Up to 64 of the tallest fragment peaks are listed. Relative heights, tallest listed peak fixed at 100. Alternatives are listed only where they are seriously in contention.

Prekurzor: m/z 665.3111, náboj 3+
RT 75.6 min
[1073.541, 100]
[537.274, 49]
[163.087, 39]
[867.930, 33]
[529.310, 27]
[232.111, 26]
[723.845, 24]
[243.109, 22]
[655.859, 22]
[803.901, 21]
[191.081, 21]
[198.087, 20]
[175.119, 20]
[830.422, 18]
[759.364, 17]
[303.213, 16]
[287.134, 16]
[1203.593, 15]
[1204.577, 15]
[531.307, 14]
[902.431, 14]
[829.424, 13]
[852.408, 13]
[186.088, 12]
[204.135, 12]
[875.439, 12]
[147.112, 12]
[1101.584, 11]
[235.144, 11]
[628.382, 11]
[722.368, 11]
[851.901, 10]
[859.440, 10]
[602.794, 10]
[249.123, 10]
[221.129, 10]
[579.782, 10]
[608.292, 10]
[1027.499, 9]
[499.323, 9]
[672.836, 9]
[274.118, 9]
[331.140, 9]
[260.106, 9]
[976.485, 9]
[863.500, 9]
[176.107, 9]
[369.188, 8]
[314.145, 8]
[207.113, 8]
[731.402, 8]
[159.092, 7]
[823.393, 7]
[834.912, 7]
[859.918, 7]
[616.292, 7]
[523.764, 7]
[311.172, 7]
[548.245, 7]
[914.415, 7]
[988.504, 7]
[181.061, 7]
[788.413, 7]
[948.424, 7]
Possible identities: {"(carb)-FTGQAGNAMPTSC(cam)VPEKR": "90%"}
Modifications: carbamylation on the N-terminus and carbamidomethylation on C13
Chemical formula: C82H132N26O28S2
Error: -1.6 ppm
Backbone bonds with an ion: 14 of 17
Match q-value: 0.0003
Protein: UMOD/GP2/OIT3-like D8C domain-containing protein (NEMVEDRAFT_v1g239786, A7RPI5)
Peak labels:
mz,ion
175.119,y1
303.213,y2
529.310,y4
628.382,y5
788.413,y6
875.439,y7
976.485,y8
1073.541,y9
537.274,y9++
1204.577,y10
602.794,y10++
723.845,y13++
759.364,y14++
823.393,y15++
851.901,y16++
902.431,y17++
191.081,b1
548.245,b5
274.118,b2-H2O
331.140,b3-H2O
163.087,a1
186.088,int GQ
232.111,int C(cam)V-CO
243.109,int AGN
260.106,int C(cam)V
287.134,int TGQ
314.145,int GQAG
852.408,y16++ iso1

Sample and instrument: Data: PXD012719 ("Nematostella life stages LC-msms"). Organism(s): Nematostella vectensis. Proteolysis was carried out with trypsin. Mass spectrometer: Q Exactive. Fragmentation method: HCD.